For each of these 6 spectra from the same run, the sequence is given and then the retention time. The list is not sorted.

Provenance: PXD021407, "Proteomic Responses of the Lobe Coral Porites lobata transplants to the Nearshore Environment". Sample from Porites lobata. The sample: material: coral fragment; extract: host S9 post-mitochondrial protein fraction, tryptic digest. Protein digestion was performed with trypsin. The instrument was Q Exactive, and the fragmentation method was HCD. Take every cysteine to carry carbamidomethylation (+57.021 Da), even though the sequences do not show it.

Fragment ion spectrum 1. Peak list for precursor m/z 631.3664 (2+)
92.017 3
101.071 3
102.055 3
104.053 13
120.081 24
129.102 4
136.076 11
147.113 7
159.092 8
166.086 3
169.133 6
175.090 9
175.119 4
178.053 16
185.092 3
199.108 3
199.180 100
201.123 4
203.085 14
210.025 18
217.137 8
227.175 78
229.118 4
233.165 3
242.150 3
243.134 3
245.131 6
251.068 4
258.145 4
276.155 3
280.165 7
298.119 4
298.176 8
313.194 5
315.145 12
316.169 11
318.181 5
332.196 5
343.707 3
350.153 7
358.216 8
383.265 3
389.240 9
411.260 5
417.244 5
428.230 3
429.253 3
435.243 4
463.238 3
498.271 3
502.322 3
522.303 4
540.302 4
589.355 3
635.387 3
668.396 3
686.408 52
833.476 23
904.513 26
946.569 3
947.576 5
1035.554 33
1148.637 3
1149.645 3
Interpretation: ILMAFPSILEK - 99%
Peaks accounted for: 147.113 is y(1) | 276.155 is y(2) | 389.240 is y(3) | 502.322 is y(4) | 589.355 is y(5) | 686.408 is y(6) | 343.707 is y(6)++ | 833.476 is y(7) | 417.244 is y(7)++ | 904.513 is y(8) | 1035.554 is y(9) | 1148.637 is y(10) | 227.175 is b(2) | 358.216 is b(3) | 429.253 is b(4) | 129.102 is y(1)-H2O | 258.145 is y(2)-H2O | 668.396 is y(6)-H2O | 199.180 is a(2) | 175.090 is int(MA-CO) | 185.092 is int(PS) | 201.123 is int(SI) | 203.085 is int(MA) | 217.137 is int(LM-CO) | 243.134 is int(LE) | 245.131 is int(LM) | 280.165 is int(PSI-H2O) | 298.176 is int(PSI) | 316.169 is int(LMA) | 350.153 is int(MAF) | 411.260 is int(PSIL) | 463.238 is int(LMAF) | 540.302 is int(PSILE) | 102.055 is immonium E | 104.053 is immonium M | 120.081 is immonium F | 1149.645 is y(10) 13C
Recorded at 79.1 min

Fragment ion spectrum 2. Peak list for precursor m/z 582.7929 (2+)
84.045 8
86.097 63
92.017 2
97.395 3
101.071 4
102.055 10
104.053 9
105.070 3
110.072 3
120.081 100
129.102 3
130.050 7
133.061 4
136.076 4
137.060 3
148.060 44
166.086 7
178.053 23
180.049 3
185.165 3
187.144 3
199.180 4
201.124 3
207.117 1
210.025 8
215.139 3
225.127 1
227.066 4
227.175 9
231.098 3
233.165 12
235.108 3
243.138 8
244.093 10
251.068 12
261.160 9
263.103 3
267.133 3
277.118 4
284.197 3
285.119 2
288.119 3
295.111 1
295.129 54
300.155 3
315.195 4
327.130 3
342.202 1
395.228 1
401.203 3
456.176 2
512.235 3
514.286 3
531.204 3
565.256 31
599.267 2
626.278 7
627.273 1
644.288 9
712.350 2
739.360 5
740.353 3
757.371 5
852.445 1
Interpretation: DQTEGIILFE - 99%
Peaks accounted for: 148.060 is y(1) | 295.129 is y(2) | 244.093 is b(2) | 531.204 is b(5) | 644.288 is b(6) | 757.371 is b(7) | 130.050 is y(1)-H2O | 277.118 is y(2)-H2O | 227.066 is b(2)-NH3 | 327.130 is b(3)-H2O | 456.176 is b(4)-H2O | 626.278 is b(6)-H2O | 739.360 is b(7)-H2O | 740.353 is b(7)-NH3 | 852.445 is b(8)-H2O | 199.180 is int(II-CO) | 227.175 is int(II) | 231.098 is int(TE) | 233.165 is int(LF-CO) | 261.160 is int(LF) | 284.197 is int(GII) | 288.119 is int(TEG) | 300.155 is int(EGI) | 401.203 is int(TEGI) | 84.045 is immonium E-H2O | 86.097 is immonium L/I | 101.071 is immonium Q | 102.055 is immonium E | 120.081 is immonium F
Recorded at 79.4 min

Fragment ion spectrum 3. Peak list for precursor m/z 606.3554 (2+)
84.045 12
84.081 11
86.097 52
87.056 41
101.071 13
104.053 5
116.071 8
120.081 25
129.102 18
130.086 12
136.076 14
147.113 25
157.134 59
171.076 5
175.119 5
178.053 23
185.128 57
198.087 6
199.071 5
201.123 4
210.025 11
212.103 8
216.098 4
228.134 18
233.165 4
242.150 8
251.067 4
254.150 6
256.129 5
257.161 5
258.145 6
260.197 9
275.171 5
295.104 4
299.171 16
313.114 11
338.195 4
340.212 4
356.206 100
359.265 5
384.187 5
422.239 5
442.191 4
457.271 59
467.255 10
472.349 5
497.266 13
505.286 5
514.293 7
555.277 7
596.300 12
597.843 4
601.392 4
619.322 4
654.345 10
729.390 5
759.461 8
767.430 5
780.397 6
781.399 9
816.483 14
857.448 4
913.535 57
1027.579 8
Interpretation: ALNPGGTEIVLK - 99%
Peaks accounted for: 147.113 is y(1) | 260.197 is y(2) | 359.265 is y(3) | 472.349 is y(4) | 601.392 is y(5) | 759.461 is y(7) | 816.483 is y(8) | 913.535 is y(9) | 457.271 is y(9)++ | 1027.579 is y(10) | 514.293 is y(10)++ | 185.128 is b(2) | 299.171 is b(3) | 129.102 is y(1)-H2O | 130.086 is y(1)-NH3 | 505.286 is y(10)-H2O++ | 157.134 is a(2) | 597.843 is precursor-NH3++ | 198.087 is int(GGT-H2O) | 212.103 is int(NP) | 216.098 is int(GGT) | 228.134 is int(LN) | 442.191 is int(PGGTE) | 555.277 is int(PGGTEI) | 84.045 is immonium E-H2O | 84.081 is immonium K-NH3 | 86.097 is immonium L/I | 87.056 is immonium N
Recorded at 49.8 min

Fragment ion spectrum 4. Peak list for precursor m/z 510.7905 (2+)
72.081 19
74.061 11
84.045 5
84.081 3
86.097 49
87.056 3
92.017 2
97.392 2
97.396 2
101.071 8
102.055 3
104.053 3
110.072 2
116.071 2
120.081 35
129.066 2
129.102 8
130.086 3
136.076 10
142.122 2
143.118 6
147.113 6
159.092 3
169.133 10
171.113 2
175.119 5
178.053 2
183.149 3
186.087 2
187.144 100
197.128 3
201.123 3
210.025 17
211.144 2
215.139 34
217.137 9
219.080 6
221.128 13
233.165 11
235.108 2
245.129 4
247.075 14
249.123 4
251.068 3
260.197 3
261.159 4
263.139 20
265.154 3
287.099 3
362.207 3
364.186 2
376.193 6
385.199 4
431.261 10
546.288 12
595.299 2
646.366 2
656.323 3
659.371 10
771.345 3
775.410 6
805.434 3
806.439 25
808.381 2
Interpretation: TLFLDGNLK - 99%
Peaks accounted for: 147.113 is y(1) | 260.197 is y(2) | 431.261 is y(4) | 546.288 is y(5) | 659.371 is y(6) | 806.439 is y(7) | 215.139 is b(2) | 362.207 is b(3) | 129.102 is y(1)-H2O | 130.086 is y(1)-NH3 | 197.128 is b(2)-H2O | 74.061 is a(1) | 187.144 is a(2) | 233.165 is int(LF-CO) | 261.159 is int(LF) | 287.099 is int(DGN) | 84.081 is immonium K-NH3 | 86.097 is immonium L/I | 87.056 is immonium N | 120.081 is immonium F
Recorded at 59.3 min

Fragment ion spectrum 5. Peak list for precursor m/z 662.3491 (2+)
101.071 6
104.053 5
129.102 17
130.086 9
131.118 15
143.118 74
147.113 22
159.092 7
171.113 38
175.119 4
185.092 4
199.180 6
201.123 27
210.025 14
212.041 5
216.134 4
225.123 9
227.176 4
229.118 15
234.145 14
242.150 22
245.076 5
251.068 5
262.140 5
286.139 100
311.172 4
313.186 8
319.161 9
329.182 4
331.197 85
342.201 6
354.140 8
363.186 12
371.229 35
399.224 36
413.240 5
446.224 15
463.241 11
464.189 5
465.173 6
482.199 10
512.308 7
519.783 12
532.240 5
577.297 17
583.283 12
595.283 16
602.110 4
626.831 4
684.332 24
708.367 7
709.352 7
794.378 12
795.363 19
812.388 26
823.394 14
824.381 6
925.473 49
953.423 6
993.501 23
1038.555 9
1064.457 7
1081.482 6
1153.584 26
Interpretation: AVDIIQTHDPSK - 99%
Peaks accounted for: 147.113 is y(1) | 234.145 is y(2) | 331.197 is y(3) | 446.224 is y(4) | 583.283 is y(5) | 684.332 is y(6) | 812.388 is y(7) | 925.473 is y(8) | 463.241 is y(8)++ | 1038.555 is y(9) | 519.783 is y(9)++ | 1153.584 is y(10) | 577.297 is y(10)++ | 626.831 is y(11)++ | 171.113 is b(2) | 286.139 is b(3) | 399.224 is b(4) | 512.308 is b(5) | 993.501 is b(9) | 129.102 is y(1)-H2O | 130.086 is y(1)-NH3 | 216.134 is y(2)-H2O | 313.186 is y(3)-H2O | 794.378 is y(7)-H2O | 795.363 is y(7)-NH3 | 143.118 is a(2) | 371.229 is a(4) | 185.092 is int(PS) | 199.180 is int(II-CO) | 201.123 is int(DI-CO) | 227.176 is int(II) | 229.118 is int(DI) | 242.150 is int(IQ) | 342.201 is int(DII) | 354.140 is int(THD) | 482.199 is int(QTHD) | 101.071 is immonium Q
Recorded at 34.5 min

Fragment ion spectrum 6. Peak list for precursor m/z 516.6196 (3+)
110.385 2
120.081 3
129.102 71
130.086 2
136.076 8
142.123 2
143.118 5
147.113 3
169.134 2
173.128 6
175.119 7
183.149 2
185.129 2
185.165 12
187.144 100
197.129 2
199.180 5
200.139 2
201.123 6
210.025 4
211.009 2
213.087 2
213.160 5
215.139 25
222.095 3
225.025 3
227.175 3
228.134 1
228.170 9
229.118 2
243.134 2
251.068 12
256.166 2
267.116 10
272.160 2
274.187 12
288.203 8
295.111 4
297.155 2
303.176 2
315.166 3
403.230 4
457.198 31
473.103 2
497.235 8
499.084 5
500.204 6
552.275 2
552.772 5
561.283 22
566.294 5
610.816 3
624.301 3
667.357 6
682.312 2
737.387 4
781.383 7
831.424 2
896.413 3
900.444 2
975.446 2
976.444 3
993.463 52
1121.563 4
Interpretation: TLIVKPDNTYEVR - 99%
Peaks accounted for: 175.119 is y(1) | 274.187 is y(2) | 403.230 is y(3) | 566.294 is y(4) | 781.383 is y(6) | 896.413 is y(7) | 993.463 is y(8) | 497.235 is y(8)++ | 1121.563 is y(9) | 561.283 is y(9)++ | 610.816 is y(10)++ | 667.357 is y(11)++ | 215.139 is b(2) | 975.446 is y(8)-H2O | 976.444 is y(8)-NH3 | 552.275 is y(9)-H2O++ | 552.772 is y(9)-NH3++ | 197.129 is b(2)-H2O | 187.144 is a(2) | 185.165 is int(IV-CO) | 199.180 is int(LI-CO) | 201.123 is int(EV-CO) | 213.087 is int(PD) | 213.160 is int(IV) | 227.175 is int(LI) | 228.170 is int(VK) | 229.118 is int(EV) | 136.076 is immonium Y
Recorded at 43.7 min